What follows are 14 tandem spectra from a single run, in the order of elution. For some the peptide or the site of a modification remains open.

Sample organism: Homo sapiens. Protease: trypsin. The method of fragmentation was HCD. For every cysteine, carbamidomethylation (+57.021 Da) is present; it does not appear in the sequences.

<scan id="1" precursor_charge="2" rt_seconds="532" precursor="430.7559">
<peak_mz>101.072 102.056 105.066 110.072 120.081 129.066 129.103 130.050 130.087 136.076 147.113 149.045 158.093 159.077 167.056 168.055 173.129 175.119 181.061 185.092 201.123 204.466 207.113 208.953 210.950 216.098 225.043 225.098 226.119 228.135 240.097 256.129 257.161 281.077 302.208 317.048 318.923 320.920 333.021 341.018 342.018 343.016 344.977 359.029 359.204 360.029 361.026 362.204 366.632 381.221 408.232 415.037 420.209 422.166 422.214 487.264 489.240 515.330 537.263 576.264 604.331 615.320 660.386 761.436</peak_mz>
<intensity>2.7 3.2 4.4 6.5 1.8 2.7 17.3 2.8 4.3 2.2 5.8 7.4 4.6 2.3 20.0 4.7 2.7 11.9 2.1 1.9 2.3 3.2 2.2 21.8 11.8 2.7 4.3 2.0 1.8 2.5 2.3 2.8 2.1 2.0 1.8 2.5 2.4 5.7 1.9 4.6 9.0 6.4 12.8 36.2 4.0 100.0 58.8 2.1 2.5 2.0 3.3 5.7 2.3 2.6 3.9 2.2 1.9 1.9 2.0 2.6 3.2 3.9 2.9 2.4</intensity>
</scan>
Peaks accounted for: 129.103 y1-H2O, 130.087 y1-NH3, 147.113 y1, 173.129 a2, 201.123 b2, 381.221 y6 2+, 660.386 y5, 761.436 y6
Likeliest peptide: VTM[Oxidation]LRPK
Chance of being right: 0.90

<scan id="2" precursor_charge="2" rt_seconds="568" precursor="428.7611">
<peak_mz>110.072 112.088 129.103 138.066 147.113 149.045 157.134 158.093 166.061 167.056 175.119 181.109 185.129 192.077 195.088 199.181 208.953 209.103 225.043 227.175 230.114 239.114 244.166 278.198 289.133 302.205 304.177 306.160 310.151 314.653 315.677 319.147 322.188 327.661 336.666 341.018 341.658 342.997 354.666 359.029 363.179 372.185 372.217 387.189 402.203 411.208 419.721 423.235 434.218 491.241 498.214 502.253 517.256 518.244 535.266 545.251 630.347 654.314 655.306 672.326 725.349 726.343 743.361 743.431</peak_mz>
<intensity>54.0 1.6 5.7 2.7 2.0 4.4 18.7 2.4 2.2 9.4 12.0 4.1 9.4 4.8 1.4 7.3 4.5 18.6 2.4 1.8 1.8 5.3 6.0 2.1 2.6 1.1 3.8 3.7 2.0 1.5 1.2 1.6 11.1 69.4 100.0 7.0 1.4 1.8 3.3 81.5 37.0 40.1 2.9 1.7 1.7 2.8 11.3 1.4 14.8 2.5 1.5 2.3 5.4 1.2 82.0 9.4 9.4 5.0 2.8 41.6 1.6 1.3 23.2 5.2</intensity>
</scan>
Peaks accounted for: 129.103 y1-H2O, 147.113 y1, 199.181 a2, 227.175 b2, 244.166 y2, 315.677 y5 2+, 372.217 y6 2+, 502.253 y4, 630.347 y5, 743.431 y6
Likeliest peptide: ILKEEPK
Chance of being right: 0.85
Other contenders: LIPEEKK, 0.05
Different peptides fit this precursor.

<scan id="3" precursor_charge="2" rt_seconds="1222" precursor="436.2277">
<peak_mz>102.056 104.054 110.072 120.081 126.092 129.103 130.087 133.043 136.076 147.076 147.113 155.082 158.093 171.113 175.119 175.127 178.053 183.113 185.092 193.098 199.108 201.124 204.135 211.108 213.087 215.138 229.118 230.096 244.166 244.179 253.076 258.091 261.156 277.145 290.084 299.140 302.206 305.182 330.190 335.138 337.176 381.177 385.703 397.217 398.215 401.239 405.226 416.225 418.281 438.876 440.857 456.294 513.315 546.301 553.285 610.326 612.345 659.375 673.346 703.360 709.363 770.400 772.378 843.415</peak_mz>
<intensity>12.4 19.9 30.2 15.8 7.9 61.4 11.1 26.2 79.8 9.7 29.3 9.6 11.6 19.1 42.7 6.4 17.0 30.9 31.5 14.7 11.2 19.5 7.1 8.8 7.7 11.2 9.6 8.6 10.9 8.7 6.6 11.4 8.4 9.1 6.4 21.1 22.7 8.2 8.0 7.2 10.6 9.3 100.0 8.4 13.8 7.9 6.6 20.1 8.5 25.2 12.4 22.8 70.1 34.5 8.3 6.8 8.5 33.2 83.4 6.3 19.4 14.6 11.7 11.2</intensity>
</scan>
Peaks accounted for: 133.043 imm C(cam), 158.093 y1-NH3, 171.113 a2, 175.119 y1, 199.108 b2, 337.176 y6 2+, 385.703 y7 2+, 456.294 y4, 513.315 y5, 673.346 y6, 770.400 y7
Likeliest peptide: TPCGPALR
Chance of being right: 0.99

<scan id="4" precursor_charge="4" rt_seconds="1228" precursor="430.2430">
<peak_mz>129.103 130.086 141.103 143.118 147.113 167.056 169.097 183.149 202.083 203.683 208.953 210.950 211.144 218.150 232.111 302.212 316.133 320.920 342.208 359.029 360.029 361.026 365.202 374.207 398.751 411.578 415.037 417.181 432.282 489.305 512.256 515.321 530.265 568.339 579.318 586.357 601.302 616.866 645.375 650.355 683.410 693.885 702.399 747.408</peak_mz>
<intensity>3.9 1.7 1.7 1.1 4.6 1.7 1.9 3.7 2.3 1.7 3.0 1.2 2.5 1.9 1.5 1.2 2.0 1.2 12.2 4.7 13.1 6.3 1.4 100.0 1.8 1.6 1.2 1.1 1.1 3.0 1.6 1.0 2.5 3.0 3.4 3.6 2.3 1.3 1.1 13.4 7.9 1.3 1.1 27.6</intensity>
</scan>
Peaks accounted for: 129.103 y1-H2O, 130.086 y1-NH3, 147.113 y1, 202.083 b2, 411.578 y11 3+, 489.305 y8 2+, 568.339 y10 2+, 616.866 y11 2+, 645.375 y12 2+, 693.885 y13-NH3 2+, 702.399 y13 2+
Likeliest peptide: SNINGPGTPRPLNRPK
Chance of being right: 0.90

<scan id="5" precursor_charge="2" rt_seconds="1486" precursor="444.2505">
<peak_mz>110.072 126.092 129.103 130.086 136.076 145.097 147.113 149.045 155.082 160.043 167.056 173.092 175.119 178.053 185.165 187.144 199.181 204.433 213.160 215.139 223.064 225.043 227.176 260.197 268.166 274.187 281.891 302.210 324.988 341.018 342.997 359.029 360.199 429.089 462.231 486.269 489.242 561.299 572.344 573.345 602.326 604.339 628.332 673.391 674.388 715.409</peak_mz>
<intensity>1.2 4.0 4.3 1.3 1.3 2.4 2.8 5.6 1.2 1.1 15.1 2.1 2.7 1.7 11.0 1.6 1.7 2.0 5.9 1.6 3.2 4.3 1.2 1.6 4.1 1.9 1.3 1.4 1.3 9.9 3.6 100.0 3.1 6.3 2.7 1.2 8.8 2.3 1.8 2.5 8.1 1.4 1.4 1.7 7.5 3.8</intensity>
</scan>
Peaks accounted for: 145.097 a2, 155.082 b2-H2O, 173.092 b2, 175.119 y1, 268.166 b3-H2O, 360.199 y3, 489.242 y4, 602.326 y5, 715.409 y6
Likeliest peptide: ATLIEANR
Chance of being right: 0.90

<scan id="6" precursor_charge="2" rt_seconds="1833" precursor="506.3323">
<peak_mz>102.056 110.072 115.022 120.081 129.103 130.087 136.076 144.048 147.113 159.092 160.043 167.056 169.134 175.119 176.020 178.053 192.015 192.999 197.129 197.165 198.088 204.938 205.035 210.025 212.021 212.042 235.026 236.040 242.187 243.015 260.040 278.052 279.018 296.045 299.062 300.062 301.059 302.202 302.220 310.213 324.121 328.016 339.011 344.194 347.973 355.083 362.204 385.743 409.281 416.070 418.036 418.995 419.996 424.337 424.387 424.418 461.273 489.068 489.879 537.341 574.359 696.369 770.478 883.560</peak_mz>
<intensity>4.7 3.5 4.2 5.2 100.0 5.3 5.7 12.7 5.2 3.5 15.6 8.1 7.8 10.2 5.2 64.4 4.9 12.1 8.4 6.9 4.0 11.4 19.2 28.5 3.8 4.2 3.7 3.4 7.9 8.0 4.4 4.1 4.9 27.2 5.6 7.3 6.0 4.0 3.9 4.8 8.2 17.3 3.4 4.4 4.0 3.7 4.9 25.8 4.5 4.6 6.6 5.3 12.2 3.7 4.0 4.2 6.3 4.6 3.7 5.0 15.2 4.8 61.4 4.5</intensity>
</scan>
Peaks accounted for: 129.103 y1-H2O, 130.087 y1-NH3, 147.113 y1, 242.187 b2, 310.213 int IPV, 344.194 y3-H2O, 362.204 y3, 385.743 y7 2+, 409.281 int PVLV, 461.273 y4, 537.341 int PVLVQ, 574.359 y5, 770.478 y7, 883.560 y8
Likeliest peptide: KIPVLVQSK
Chance of being right: 0.99

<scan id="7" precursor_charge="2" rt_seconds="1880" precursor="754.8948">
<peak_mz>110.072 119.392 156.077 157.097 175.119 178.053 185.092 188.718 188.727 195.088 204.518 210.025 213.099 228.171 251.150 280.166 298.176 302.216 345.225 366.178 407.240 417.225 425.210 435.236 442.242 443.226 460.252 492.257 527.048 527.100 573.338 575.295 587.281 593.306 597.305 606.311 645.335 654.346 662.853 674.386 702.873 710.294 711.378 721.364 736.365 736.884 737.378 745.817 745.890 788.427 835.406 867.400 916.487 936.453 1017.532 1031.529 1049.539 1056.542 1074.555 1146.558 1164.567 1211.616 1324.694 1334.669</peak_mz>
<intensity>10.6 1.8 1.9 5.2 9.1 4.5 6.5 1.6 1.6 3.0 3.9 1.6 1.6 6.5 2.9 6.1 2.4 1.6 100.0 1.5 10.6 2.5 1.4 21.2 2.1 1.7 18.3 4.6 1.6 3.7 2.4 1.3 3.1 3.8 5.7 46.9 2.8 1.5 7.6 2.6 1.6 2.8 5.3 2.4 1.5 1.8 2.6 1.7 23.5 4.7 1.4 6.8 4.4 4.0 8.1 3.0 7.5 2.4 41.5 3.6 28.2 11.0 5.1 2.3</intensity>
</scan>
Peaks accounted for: 175.119 y1, 417.225 y3-H2O, 435.236 y3, 442.242 b3-H2O, 443.226 b3-NH3, 460.252 b3, 492.257 y4, 575.295 y5-H2O, 593.306 y5, 745.890 precursor-H2O 2+, 916.487 b8, 1017.532 b9, 1031.529 y10-H2O, 1049.539 y10, 1056.542 b10-H2O, 1074.555 b10, 1334.669 b12
Likeliest peptide: RRM[Oxidation]QTAGVTGYPR
Chance of being right: 0.90

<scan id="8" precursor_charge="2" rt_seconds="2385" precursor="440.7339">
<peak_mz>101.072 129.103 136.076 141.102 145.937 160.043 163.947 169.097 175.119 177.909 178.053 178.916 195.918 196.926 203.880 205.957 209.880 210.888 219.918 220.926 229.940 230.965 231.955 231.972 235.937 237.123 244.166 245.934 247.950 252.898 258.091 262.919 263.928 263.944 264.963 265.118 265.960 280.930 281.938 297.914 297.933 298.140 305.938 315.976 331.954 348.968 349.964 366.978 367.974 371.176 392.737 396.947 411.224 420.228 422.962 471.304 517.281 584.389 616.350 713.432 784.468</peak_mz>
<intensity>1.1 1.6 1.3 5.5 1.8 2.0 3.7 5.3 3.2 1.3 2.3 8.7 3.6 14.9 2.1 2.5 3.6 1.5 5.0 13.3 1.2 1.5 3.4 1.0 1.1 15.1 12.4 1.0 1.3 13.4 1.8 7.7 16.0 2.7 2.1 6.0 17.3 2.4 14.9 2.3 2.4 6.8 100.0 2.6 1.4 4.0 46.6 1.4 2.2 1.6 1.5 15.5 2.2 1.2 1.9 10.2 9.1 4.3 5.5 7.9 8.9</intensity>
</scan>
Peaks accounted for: 129.103 y1-H2O, 136.076 imm Y, 237.123 a2, 265.118 b2, 420.228 y3, 517.281 y4, 616.350 y5
Likeliest peptide: TYVPCLK
Chance of being right: 0.90

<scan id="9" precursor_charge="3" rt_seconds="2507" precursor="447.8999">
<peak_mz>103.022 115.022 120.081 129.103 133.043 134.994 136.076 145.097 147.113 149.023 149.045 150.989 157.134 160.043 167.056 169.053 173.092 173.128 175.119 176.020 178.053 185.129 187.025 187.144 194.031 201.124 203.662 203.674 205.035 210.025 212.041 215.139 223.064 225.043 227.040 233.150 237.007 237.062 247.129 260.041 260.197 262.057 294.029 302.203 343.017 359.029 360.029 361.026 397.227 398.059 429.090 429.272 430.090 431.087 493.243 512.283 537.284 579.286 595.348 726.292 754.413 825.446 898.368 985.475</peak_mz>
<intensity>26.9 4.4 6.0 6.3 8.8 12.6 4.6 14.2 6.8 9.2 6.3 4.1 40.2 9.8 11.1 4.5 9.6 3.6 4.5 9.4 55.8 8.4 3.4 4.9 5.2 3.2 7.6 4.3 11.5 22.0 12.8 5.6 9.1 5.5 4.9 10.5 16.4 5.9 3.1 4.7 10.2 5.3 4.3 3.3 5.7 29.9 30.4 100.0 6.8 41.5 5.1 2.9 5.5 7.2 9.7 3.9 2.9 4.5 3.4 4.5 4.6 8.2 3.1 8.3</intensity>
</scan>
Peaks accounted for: 129.103 y1-H2O, 133.043 imm C(cam), 147.113 y1, 157.134 a2, 185.129 b2, 260.197 y2, 493.243 y8 2+, 512.283 y4, 579.286 y10 2+, 754.413 y6, 825.446 y7, 985.475 y8
Likeliest peptide: AITACAELHDLK
Chance of being right: 0.90

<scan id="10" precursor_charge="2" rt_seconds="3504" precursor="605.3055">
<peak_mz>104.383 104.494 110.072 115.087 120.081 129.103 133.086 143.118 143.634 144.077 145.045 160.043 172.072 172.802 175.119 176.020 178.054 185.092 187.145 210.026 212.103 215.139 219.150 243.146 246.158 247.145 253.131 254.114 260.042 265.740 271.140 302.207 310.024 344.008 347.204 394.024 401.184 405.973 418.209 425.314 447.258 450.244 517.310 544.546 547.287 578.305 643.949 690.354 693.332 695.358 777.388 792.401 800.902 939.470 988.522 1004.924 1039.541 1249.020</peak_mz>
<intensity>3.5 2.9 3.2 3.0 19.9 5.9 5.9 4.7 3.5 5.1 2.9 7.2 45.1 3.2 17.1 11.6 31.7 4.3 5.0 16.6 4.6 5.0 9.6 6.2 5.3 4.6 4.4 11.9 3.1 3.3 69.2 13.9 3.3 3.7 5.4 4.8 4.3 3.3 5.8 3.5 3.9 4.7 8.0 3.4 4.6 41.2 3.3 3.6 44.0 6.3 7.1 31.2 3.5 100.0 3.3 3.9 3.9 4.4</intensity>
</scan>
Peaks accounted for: 120.081 imm F, 144.077 a2, 172.072 b2, 175.119 y1, 219.150 int VF-CO, 243.146 a3, 247.145 int VF, 253.131 b3-H2O, 254.114 b3-NH3, 271.140 b3, 401.184 b4-NH3, 418.209 b4, 450.244 y3, 578.305 y5, 693.332 y6, 792.401 y7, 939.470 y8
Likeliest peptide: NGVFVDGAFQR
Chance of being right: 0.99

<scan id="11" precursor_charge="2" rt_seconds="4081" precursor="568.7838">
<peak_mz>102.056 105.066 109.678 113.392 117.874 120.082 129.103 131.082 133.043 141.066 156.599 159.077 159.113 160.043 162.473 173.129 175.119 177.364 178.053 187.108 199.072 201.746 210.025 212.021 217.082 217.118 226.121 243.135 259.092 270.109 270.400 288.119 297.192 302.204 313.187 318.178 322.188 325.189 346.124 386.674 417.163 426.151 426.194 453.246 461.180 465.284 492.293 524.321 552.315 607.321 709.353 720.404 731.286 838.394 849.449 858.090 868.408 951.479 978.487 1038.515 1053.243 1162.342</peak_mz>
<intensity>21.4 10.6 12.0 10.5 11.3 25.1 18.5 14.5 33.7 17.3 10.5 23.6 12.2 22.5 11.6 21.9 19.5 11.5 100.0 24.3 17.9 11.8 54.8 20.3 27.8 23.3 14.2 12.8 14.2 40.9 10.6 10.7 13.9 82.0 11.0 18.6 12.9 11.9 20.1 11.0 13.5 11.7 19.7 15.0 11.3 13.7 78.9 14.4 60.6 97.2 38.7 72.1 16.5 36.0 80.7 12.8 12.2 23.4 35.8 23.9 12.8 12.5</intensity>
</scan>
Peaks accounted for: 102.056 imm E, 120.082 imm F, 131.082 a2, 141.066 b2-H2O, 159.077 b2, 175.119 y1, 270.109 b3-H2O, 288.119 b3, 322.188 y2, 346.124 int SEE, 417.163 b4, 492.293 y4, 607.321 y5, 720.404 y6, 849.449 y7, 978.487 y8
Likeliest peptide: ASEELDGLFR
Chance of being right: 0.99

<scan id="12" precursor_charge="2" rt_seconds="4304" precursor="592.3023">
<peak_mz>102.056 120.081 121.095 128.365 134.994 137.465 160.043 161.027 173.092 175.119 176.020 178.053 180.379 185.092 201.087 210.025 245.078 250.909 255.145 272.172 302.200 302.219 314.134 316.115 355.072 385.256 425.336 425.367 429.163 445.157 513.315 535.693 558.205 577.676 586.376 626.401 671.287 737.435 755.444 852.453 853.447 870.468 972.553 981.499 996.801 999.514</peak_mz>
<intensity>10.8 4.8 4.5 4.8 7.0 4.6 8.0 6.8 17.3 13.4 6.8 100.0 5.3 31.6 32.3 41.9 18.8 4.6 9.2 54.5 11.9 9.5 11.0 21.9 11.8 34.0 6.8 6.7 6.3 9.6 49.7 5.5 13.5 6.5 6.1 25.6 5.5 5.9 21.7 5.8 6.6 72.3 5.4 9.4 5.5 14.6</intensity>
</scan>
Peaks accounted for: 102.056 imm E, 173.092 int AE-CO, 175.119 y1, 185.092 b2, 201.087 int AE, 245.078 int ED, 255.145 y2-NH3, 272.172 y2, 314.134 b3, 316.115 int AED, 385.256 y3, 429.163 b4, 445.157 int AEDE, 513.315 y4, 558.205 b5, 626.401 y5, 671.287 b6, 737.435 y6-H2O, 755.444 y6, 852.453 y7-H2O, 853.447 y7-NH3, 870.468 y7, 981.499 y8-H2O, 999.514 y8
Likeliest peptide: [Acetyl]-AAEDELQLPR
Chance of being right: 0.99

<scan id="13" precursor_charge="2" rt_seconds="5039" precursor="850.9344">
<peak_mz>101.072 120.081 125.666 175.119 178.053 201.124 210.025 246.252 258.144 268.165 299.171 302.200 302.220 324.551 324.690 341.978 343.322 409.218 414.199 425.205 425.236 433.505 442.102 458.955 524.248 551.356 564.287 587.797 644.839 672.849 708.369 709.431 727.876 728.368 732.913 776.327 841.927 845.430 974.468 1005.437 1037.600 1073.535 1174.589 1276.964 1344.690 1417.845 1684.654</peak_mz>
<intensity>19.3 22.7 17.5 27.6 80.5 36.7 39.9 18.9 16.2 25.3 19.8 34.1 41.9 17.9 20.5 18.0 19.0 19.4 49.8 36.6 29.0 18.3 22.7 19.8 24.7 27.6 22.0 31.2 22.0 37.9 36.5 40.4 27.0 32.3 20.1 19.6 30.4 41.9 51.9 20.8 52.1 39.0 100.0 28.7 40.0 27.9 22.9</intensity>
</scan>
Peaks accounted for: 101.072 imm Q, 120.081 imm F, 175.119 y1, 201.124 a2, 299.171 int LQG, 409.218 y3, 414.199 b4, 524.248 y4, 587.797 y10 2+, 672.849 y12 2+, 708.369 y6, 727.876 y13-H2O 2+, 728.368 y13-NH3 2+, 841.927 precursor-H2O 2+, 845.430 y7, 974.468 y8, 1073.535 y9, 1174.589 y10, 1344.690 y12
Likeliest peptide: DLQGLTVEHAIDSFR
Chance of being right: 0.99

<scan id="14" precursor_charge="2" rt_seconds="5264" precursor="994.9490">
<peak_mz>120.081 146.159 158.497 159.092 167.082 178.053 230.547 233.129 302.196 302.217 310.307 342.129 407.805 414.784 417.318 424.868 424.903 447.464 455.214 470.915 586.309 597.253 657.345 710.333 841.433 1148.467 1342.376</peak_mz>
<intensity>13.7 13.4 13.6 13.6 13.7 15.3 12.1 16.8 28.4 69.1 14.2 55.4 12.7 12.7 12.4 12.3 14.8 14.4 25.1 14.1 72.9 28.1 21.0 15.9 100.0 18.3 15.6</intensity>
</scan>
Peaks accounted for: 159.092 imm W, 342.129 int PED, 455.214 int PEDL, 586.309 y5, 597.253 int PSAPED, 657.345 y6, 841.433 y8, 1148.467 b9
Likeliest peptide: WQEQSCSLEPSAPEDLL
Chance of being right: 0.60